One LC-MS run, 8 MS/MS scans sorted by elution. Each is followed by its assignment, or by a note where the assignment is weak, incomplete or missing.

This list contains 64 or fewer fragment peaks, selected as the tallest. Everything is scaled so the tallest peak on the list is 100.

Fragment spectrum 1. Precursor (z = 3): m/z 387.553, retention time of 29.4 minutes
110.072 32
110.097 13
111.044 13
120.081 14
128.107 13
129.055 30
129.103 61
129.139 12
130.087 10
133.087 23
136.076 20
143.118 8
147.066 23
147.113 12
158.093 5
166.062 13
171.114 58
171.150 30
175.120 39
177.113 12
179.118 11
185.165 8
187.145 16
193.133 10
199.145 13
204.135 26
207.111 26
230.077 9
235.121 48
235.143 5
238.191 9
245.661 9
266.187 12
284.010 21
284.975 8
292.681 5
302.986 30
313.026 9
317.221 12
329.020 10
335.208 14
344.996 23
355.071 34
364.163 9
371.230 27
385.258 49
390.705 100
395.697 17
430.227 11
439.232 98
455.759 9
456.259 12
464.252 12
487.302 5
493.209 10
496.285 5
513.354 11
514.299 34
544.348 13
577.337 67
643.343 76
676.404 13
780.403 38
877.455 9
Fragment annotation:
110.072: imm(H)
128.107: a1
158.093: y1-NH3
175.120: y1
193.133: y3^2
266.187: b2-H2O
364.163: int PHE
385.258: y3
390.705: y6^2
430.227: y7-H2O^2
439.232: y7^2
493.209: int PHEE
496.285: y4-H2O
514.299: y4
643.343: y5
780.403: y6
877.455: y7
Candidate: [+42.0106]-LKPHEEPLR, 0.99
Explained intensity: 38%

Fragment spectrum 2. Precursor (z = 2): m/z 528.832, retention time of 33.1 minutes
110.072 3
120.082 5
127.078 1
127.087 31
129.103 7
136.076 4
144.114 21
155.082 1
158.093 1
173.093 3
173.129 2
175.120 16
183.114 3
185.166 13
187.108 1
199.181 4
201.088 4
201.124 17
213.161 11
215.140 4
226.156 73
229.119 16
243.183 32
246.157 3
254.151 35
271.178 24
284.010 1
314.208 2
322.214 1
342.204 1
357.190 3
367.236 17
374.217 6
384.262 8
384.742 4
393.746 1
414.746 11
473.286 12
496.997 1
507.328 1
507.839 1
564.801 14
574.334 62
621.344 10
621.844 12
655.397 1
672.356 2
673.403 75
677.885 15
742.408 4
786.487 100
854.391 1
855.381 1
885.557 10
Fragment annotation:
144.114: a1
158.093: y1-NH3
173.129: int VT-CO
175.120: y1
183.114: int VT-H2O
185.166: int VI-CO
201.124: int VT
213.161: int VI
243.183: a2
246.157: y2
254.151: b2-NH3
271.178: b2
314.208: int IVT
357.190: y3-NH3
367.236: b3-NH3
374.217: y3
384.262: b3
384.742: y7-H2O^2
393.746: y7^2
473.286: y4
574.334: y5
655.397: y6-H2O
673.403: y6
786.487: y7
885.557: y8
Candidate: [+43.0058]-KVIVTVQAR, 0.98
Explained intensity: 67%

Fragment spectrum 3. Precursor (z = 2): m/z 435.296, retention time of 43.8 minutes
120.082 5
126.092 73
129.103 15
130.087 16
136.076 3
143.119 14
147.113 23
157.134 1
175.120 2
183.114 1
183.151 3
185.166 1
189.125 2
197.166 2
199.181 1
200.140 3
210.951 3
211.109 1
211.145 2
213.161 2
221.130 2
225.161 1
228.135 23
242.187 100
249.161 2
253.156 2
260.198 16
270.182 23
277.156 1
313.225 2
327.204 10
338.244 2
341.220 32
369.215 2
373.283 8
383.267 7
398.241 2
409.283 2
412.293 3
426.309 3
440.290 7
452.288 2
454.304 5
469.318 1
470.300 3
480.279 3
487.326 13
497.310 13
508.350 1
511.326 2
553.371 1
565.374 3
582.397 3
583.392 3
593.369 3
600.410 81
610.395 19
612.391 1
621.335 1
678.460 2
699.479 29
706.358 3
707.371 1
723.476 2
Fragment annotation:
129.103: y1-H2O
130.087: y1-NH3
143.119: a1
147.113: y1
185.166: int VL-CO
200.140: int LN-CO
213.161: int VL
228.135: int LN
242.187: a2
249.161: b4^2
253.156: b2-NH3
260.198: y2
270.182: b2
327.204: int VLN
341.220: int LNL
373.283: y3
383.267: b3
440.290: int VLNL
454.304: int LNLL
469.318: y4-H2O
470.300: y4-NH3
480.279: b4-NH3
487.326: y4
497.310: b4
582.397: a5
593.369: b5-NH3
600.410: y5
610.395: b5
699.479: y6
723.476: b6
Candidate: [+42.0106]-KVLNLLK, 0.99
Explained intensity: 77%

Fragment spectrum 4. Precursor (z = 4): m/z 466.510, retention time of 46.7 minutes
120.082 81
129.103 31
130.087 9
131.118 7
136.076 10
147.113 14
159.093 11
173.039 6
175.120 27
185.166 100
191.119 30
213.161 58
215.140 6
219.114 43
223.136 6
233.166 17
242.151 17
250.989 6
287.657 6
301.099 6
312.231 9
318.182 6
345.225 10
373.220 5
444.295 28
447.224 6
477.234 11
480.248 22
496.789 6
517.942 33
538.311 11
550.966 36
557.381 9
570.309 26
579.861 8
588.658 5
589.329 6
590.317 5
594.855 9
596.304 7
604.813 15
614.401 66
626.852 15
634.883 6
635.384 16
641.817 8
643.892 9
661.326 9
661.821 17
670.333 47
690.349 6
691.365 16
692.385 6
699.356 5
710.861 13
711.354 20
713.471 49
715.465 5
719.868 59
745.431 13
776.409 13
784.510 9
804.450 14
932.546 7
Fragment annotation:
120.082: imm(F)
130.087: y3^3
175.120: y1
185.166: a2
213.161: b2
223.136: y4^2
287.657: y5^2
312.231: b3
447.224: y11^3
480.248: y12^3
517.942: y13^3
550.966: y14^3
588.658: y15^3
596.304: y10-NH3^2
604.813: y10^2
661.326: y11-H2O^2
661.821: y11-NH3^2
670.333: y11^2
710.861: y12-H2O^2
711.354: y12-NH3^2
719.868: y12^2
776.409: y13^2
Candidate: VLVIVMTTRFEEGGRR, 0.90
Explained intensity: 50%

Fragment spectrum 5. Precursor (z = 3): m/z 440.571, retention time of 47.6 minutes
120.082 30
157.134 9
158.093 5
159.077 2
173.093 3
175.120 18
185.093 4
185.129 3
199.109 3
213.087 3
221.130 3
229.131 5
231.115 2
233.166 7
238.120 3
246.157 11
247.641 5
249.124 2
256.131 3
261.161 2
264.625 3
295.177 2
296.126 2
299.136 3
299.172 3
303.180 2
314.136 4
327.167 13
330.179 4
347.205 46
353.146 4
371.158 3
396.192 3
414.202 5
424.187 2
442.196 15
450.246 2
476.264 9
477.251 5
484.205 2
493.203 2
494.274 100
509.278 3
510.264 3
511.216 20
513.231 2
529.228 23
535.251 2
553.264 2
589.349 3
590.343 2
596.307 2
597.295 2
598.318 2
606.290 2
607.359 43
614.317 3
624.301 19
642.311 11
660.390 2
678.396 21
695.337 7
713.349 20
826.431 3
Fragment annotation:
120.082: imm(F)
157.134: int IA-CO
158.093: y1-NH3
159.077: int TG
173.093: int TA
175.120: y1
185.093: a2
185.129: int IA
199.109: int PT
213.087: b2
221.130: int FT-CO
229.131: y2-NH3
231.115: int FT-H2O
233.166: int LF-CO
238.120: int PTG-H2O
246.157: y2
247.641: y4^2
249.124: int FT
256.131: int PTG
261.161: int LF
295.177: y5-H2O^2
296.126: b3-H2O
314.136: b3
327.167: int PTGA
330.179: y3-NH3
347.205: y3
353.146: b4-H2O
371.158: b4
414.202: a5
424.187: b5-H2O
442.196: b5
476.264: y4-H2O
477.251: y4-NH3
494.274: y4
511.216: b6-H2O
529.228: b6
589.349: y5-H2O
607.359: y5
614.317: a7
624.301: b7-H2O
642.311: b7
660.390: y6-H2O
678.396: y6
695.337: b8-H2O
713.349: b8
826.431: b9
Candidate: DPTGASIALFTAR, 0.99
Explained intensity: 92%

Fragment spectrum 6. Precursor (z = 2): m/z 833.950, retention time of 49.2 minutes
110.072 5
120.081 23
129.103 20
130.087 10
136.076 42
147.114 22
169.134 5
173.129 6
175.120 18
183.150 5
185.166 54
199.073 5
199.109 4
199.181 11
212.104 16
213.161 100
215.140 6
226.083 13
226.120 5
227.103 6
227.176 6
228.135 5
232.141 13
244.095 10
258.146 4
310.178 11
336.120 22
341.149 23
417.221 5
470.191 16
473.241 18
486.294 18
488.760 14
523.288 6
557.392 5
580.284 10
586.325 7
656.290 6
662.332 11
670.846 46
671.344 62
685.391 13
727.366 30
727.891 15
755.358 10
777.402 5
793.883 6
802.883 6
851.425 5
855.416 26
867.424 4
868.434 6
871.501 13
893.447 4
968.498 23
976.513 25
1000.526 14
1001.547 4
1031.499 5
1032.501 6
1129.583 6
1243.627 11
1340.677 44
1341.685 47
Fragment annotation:
129.103: y1-H2O
130.087: y1-NH3
136.076: imm(Y)
147.114: y1
185.166: a2
212.104: int PN
213.161: b2
226.083: int NE-H2O
244.095: int NE
310.178: y2
341.149: int PNE
470.191: int PNEE
473.241: y3
586.325: y4
656.290: int PNEESV
662.332: y11-NH3^2
670.846: y11^2
671.344: y11^2 13C
685.391: y5
871.501: y7
1129.583: y9
1243.627: y10
1340.677: y11
1341.685: y11 13C
Candidate: IVIPNEESVVIYYK with an M+1 precursor, 0.75; else IVIPN[+0.9840]EESVVIYYK, 0.15

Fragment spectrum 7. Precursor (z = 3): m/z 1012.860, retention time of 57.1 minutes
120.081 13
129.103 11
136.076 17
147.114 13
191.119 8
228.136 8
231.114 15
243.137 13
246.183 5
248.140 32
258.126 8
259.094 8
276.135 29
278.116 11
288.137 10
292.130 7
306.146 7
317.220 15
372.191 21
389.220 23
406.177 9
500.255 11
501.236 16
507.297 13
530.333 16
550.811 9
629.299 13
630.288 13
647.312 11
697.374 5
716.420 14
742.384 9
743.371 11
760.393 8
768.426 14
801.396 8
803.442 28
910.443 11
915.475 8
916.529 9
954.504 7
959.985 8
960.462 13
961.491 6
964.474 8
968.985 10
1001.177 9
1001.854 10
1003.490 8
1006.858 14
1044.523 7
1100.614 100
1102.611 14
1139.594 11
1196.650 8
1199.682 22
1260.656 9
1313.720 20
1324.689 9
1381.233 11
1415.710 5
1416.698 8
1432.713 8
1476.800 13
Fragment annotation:
120.081: imm(F)
129.103: y1-H2O
136.076: imm(Y)
147.114: y1
228.136: int IN
243.137: int LE
246.183: y2
259.094: int EE
278.116: int YN
288.137: int WT
292.130: int QY
317.220: y3
372.191: b3-H2O
406.177: int QYN
501.236: b4-H2O
507.297: y9^2
530.333: y5
550.811: y10^2
630.288: b5-H2O
697.374: int PLSWNV
716.420: y6
743.371: b6-H2O
803.442: y7
910.443: b14-H2O^2
916.529: y8
959.985: b15-H2O^2
960.462: b15-NH3^2
968.985: b15^2
1003.490: b16-H2O^2
1006.858: prec-H2O^3
1100.614: y10
1199.682: y11
1313.720: y12
1415.710: b11-NH3
1432.713: b11
1476.800: y13
Candidate: Q[+0.9840]FLEEINK[+43.0058]WTVQYNVSPLSWNVAVK, 0.80; else [+43.0058]-Q[+0.9840]FLEEINKWTVQYNVSPLSWNVAVK, 0.10; else [+43.0058]-QFLEEIN[+0.9840]KWTVQYNVSPLSWNVAVK, 0.05

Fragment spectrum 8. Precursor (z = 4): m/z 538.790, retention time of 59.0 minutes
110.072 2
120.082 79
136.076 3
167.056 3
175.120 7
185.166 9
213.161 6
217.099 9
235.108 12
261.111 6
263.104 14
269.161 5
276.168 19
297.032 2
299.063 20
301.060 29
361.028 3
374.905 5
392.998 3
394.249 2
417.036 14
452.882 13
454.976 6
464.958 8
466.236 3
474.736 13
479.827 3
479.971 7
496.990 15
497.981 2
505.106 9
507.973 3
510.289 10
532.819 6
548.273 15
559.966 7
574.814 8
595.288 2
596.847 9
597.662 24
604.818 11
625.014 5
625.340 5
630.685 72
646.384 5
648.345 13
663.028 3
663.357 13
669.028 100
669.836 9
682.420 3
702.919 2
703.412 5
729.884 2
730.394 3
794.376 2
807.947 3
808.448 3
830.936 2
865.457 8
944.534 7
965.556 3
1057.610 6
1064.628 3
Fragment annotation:
110.072: imm(H)
120.082: imm(F)
136.076: imm(Y)
175.120: y1
185.166: int VL-CO
213.161: int VL
235.108: a2
263.104: b2
276.168: y2
474.736: y7^2
548.273: y8^2
559.966: y13^3
597.662: y14^3
604.818: y9^2
630.685: y15^3
669.028: y16^3
794.376: y6-NH3
830.936: y13-NH3^2
1057.610: b9
Candidate: FDVLRAIELFHSYRETR, 0.99
Explained intensity: 57%

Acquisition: The biological source of the sample is Homo sapiens. Peptides were generated by digestion with trypsin. Method used for fragmentation: HCD.